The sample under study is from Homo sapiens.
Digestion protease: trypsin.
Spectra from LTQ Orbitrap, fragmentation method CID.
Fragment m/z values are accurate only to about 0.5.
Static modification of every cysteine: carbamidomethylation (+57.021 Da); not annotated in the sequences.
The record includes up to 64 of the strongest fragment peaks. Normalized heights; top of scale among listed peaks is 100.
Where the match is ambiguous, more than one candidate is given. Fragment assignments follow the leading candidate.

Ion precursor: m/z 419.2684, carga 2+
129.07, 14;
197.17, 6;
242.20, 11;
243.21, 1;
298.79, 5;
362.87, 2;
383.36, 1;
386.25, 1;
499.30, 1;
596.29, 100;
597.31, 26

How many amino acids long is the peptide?
Peptide length = 7 residues.

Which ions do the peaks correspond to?
y5 = 596.29; y5 isotope = 597.31; b2 = 242.20; y5^2+ = 298.79; y6^2+ = 362.87; y3 = 386.25

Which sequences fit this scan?
#1 IKPINPR 0.99

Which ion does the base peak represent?
At m/z 596.29: y5, corresponding to the last 5 residues (PINPR), charge 1+.